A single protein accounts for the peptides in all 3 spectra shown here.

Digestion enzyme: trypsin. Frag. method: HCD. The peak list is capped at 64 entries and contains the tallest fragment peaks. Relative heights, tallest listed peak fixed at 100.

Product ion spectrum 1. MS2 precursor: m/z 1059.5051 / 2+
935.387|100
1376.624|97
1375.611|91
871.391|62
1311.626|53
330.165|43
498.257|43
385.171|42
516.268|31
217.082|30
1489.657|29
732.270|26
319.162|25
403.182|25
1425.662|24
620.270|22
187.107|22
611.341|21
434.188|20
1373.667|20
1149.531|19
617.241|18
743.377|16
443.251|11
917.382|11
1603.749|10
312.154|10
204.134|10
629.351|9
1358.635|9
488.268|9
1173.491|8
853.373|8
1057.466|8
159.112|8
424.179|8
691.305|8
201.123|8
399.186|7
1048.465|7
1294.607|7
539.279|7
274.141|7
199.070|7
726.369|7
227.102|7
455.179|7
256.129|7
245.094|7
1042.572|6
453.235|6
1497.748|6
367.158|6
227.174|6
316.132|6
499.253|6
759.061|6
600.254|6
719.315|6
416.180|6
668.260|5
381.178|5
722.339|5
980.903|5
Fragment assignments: {"y2": 204.134, "y3": 319.162, "y4": 434.188, "y5": 620.270, "y6": 691.305, "y8": 935.387, "y9": 1048.465, "y10": 1149.531, "y12": 1375.611, "y13": 1489.657, "b2": 187.107, "b3": 274.141, "b4": 403.182, "b5": 516.268, "b6": 629.351, "y4-18": 416.180, "y8-64": 871.391, "y8-18": 917.382, "y12-64": 1311.626, "y13-64": 1425.662, "b3-18": 256.129, "b4-18": 385.171, "b5-18": 498.257, "b6-18": 611.341, "b7-17": 726.369, "a2": 159.112, "a5": 488.268, "SE-18 internal": 199.070, "SE internal": 217.082, "PE internal": 227.102, "LL internal": 227.174, "PM(ox) internal": 245.094, "SEL-18 internal": 312.154, "PM(ox)A internal": 316.132, "SEL internal": 330.165, "SELL internal": 443.251, "PM(ox)AWD internal": 617.241, "PM(ox)AWDN(deam) internal": 732.270, "y12 iso1": 1376.624}
Top candidate: SVSELLNPETLPM(ox)AWDN(deam)GK 98%

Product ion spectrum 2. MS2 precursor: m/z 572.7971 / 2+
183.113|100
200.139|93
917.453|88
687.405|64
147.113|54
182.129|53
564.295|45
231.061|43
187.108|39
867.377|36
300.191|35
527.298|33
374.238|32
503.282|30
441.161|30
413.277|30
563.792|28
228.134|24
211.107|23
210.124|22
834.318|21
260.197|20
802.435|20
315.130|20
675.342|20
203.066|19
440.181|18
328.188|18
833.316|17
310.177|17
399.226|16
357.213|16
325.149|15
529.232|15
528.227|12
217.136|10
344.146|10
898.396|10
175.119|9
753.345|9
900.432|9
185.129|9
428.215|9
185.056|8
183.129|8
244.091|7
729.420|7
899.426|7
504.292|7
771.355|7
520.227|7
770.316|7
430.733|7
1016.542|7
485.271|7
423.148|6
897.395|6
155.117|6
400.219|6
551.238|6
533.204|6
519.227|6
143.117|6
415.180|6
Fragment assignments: {"y1": 147.113, "y2": 260.197, "y3": 374.238, "y4": 503.282, "y6": 687.405, "y7": 802.435, "y8": 917.453, "y9": 1016.542, "b2": 228.134, "b7": 771.355, "y3-17": 357.213, "y4-18": 485.271, "y8-17": 900.432, "b2-18": 210.124, "b2-17": 211.107, "b3-18": 325.149, "b4-18": 440.181, "b4-17": 441.161, "b7-18": 753.345, "b8-18": 867.377, "a2": 200.139, "precursor-18^2": 563.792, "IA internal": 185.129, "N(deam)D-28 internal": 203.066, "N(deam)D internal": 231.061, "EN internal": 244.091, "AEN internal": 315.130, "N(deam)DI internal": 344.146, "N(deam)DIA internal": 415.180, "IAEN internal": 428.215}
Top candidate: QVN(deam)DIAENIK 98%

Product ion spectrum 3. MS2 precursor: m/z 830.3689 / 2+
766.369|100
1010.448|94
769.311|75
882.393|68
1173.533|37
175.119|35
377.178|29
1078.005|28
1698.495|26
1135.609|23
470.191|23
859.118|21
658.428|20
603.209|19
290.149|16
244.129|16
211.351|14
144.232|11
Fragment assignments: {"y1": 175.119, "y2": 290.149, "y3": 377.178, "y6": 769.311, "y7": 882.393, "y8": 1010.448, "b3": 244.129, "b5-17": 470.191}
Top candidate: SGVENYQINYDSN(deam)R 99%

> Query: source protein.
Uncharacterized protein (Bd2211, Q6ML12, Bdellovibrio bacteriovorus).

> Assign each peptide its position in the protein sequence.
QVNDIAENIK (55-64), SGVENYQINYDSNR (65-78), SVSELLNPETLPMAWDNGK (79-97).

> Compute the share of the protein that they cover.
Of 153 residues, they cover 43 (28%).